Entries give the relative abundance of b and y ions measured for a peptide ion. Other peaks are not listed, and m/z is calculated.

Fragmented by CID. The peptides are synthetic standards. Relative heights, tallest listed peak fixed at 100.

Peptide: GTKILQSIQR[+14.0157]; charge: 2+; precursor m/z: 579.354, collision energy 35
758.4519 (100)[y6]  871.5359 (54)[y7]
645.3679 (50)[y5]  400.2554 (41)[b4]
500.3191 (35)[y8^2+]  517.3093 (34)[y4]
513.3395 (22)[b5]  641.3981 (11)[b6]
430.2773 (8)[y3]  969.5728 (7)[b9]
287.1714 (6)[b3]  317.1932 (6)[y2]
550.8430 (6)[y9^2+]  485.2900 (5)[b9^2+]
841.5142 (5)[b8]  189.1346 (4)[y1]
364.7187 (4)[b7^2+]  728.4301 (3)[b7]
999.6309 (2)[y8]

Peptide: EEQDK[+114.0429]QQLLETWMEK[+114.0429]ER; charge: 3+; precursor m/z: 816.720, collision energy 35
806.3825 (100)[y5]  675.3420 (88)[y4]
992.4619 (71)[y6]  724.8638 (63)[y10^2+]
1093.5095 (50)[y7]  546.2994 (46)[y3]
788.8931 (43)[y11^2+]  973.9913 (35)[y13^2+]
1095.5341 (32)[y15^2+]  1031.5048 (31)[y14^2+]
547.2584 (26)[y7^2+]  1222.5521 (26)[y8]
668.3217 (22)[y9^2+]  678.3255 (22)[b10^2+]
728.8494 (20)[b11^2+]  744.3159 (20)[b5]
496.7346 (19)[y6^2+]  557.2622 (19)[b8^2+]
611.7797 (16)[y8^2+]  613.8042 (15)[b9^2+]
852.9223 (15)[y12^2+]  887.4092 (13)[b13^2+]
1335.6361 (13)[y9]  1000.4330 (11)[b7]
1137.5208 (11)[b16^2+]  500.7202 (10)[b7^2+]
1113.5171 (10)[b8]  1226.6012 (10)[b9]
304.1616 (9)[y2]  872.3745 (9)[b6]
502.1780 (7)[b4]  951.9305 (7)[b14^2+]
1160.0553 (6)[y16^2+]  1355.6438 (6)[b10]
372.6616 (5)[b5^2+]  821.8890 (5)[b12^2+]
387.1510 (4)[b3]  1072.9995 (4)[b15^2+]
1456.6914 (4)[b11]  338.1747 (3)[y4^2+]
259.0925 (2)[b2]  403.6949 (2)[y5^2+]
436.6909 (2)[b6^2+]  1448.7202 (1)[y10]
1902.8538 (1)[b14]

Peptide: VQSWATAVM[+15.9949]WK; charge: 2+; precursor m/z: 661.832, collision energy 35
1095.5292 (100)[y9]  822.4178 (50)[y7]
751.3807 (46)[y6]  480.2275 (33)[y3]
579.2960 (27)[y4]  1008.4971 (27)[y8]
228.1343 (25)[b2]  650.3331 (21)[y5]
843.4359 (12)[b8]  315.1663 (10)[b3]
572.2827 (10)[b5]  333.1921 (9)[y2]
612.2975 (9)[y10^2+]  744.3675 (8)[b7]
990.4713 (8)[b9]  501.2456 (6)[b4]
1176.5507 (6)[b10]  548.2682 (5)[y9^2+]
504.7522 (3)[y8^2+]  673.3304 (3)[b6]

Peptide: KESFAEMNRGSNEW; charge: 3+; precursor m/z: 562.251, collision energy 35
740.8279 (100)[b13^2+]  547.2584 (43)[b9^2+]
205.0972 (24)[y1]  676.3066 (24)[b12^2+]
619.2852 (19)[b11^2+]  575.7691 (10)[b10^2+]
592.2361 (10)[y5]  692.3250 (10)[b6]
431.6937 (5)[y7^2+]  448.1827 (5)[y3]
497.2140 (5)[y8^2+]  535.2147 (5)[y4]
334.1397 (2)[y2]  862.3802 (2)[y7]

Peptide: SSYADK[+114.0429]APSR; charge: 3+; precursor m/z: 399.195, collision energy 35
359.2037 (100)[y3]  511.2567 (50)[y8^2+]
419.1905 (28)[b7^2+]  430.2408 (18)[y4]
524.1987 (18)[b5]  429.7250 (17)[y7^2+]
336.6930 (15)[y5^2+]  180.1055 (13)[y3^2+]
175.1190 (10)[y1]  383.6719 (7)[b6^2+]
338.1347 (5)[b3]  554.7727 (5)[y9^2+]
262.1510 (4)[y2]  409.1718 (4)[b4]
837.3737 (4)[b7]  215.6241 (3)[y4^2+]
766.3366 (2)[b6]  467.7169 (1)[b8^2+]

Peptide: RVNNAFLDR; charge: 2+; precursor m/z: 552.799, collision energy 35
930.4792 (100)[b8]  175.1190 (42)[y1]
948.4897 (22)[y8]  702.3682 (18)[b6]
815.4523 (16)[b7]  484.2627 (11)[b4]
849.4213 (9)[y7]  621.3355 (7)[y5]
403.2299 (4)[y3]  465.7432 (4)[b8^2+]
735.3784 (4)[y6]  256.1768 (2)[b2]
290.1459 (2)[y2]  351.6877 (2)[b6^2+]
368.1928 (2)[y6^2+]  370.2197 (2)[b3]
425.2143 (2)[y7^2+]

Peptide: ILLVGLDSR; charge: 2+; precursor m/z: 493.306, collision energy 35
759.4359 (100)[y7]  547.2834 (89)[y5]
646.3519 (58)[y6]  227.1754 (43)[b2]
439.3279 (37)[b4]  340.2595 (32)[b3]
262.1510 (18)[y2]  380.2216 (17)[y7^2+]
377.1779 (10)[y3]  609.4334 (9)[b6]
724.4603 (8)[b7]  872.5200 (4)[y8]
175.1190 (3)[y1]  436.7636 (3)[y8^2+]
496.3493 (2)[b5]  811.4924 (1)[b8]

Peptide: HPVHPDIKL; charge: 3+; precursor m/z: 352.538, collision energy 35
293.1840 (100)[y5^2+]  471.2463 (52)[b4]
459.7740 (40)[y8^2+]  462.7561 (32)[b8^2+]
334.1874 (16)[b3]  236.1268 (11)[b4^2+]
342.1666 (9)[b6^2+]  373.2809 (9)[y3]
132.1019 (8)[y1]  585.3607 (8)[y5]
235.1190 (6)[b2]  260.1969 (6)[y2]
284.6532 (6)[b5^2+]  398.7086 (6)[b7^2+]
488.3079 (5)[y4]  361.7134 (3)[y6^2+]
683.3260 (3)[b6]  722.4196 (3)[y6]
796.4100 (1)[b7]